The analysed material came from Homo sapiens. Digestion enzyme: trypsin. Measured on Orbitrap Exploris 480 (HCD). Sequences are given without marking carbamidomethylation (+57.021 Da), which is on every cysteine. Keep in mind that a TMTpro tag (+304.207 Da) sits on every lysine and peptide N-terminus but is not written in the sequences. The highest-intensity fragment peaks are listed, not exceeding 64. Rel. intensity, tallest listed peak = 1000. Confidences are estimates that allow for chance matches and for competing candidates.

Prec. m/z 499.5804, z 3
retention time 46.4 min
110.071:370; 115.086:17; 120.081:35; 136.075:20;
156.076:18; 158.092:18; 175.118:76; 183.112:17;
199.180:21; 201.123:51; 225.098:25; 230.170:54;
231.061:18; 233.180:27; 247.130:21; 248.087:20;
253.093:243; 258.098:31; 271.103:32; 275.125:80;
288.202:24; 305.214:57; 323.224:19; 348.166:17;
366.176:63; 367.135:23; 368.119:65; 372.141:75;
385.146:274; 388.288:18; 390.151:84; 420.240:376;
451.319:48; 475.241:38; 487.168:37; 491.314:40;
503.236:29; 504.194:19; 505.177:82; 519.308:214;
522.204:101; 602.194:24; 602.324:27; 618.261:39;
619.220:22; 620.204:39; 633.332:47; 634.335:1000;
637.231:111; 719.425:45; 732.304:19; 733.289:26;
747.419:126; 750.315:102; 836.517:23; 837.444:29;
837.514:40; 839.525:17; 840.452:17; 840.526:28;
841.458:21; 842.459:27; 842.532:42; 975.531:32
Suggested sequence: DVDIIDHHDN (firm)
Modifications: only the fixed ones; Chemical formula: C57[13C]7H98N16[15N]2O23; Error: -2.3 ppm; Matched intensity: 77%; Protein match: Filamin-A (FLNA, P21333); Species: Homo sapiens
Fragment annotation:
248.09 → y2
385.15 → y3
522.20 → y4
637.23 → y5
750.32 → y6
420.24 → b1
519.31 → b2
634.34 → b3
747.42 → b4
975.53 → b6
231.06 → y2-NH3
367.14 → y3-H2O
368.12 → y3-NH3
504.19 → y4-H2O
505.18 → y4-NH3
253.09 → y4-NH3++
619.22 → y5-H2O
620.20 → y5-NH3
732.30 → y6-H2O
733.29 → y6-NH3
491.31 → a2
719.43 → a4
247.13 → internal-HH-CO
275.13 → internal-HH
366.18 → internal-IDH
390.15 → internal-DHH
503.24 → internal-IDHH
110.07 → imm. H
305.21 → whole tag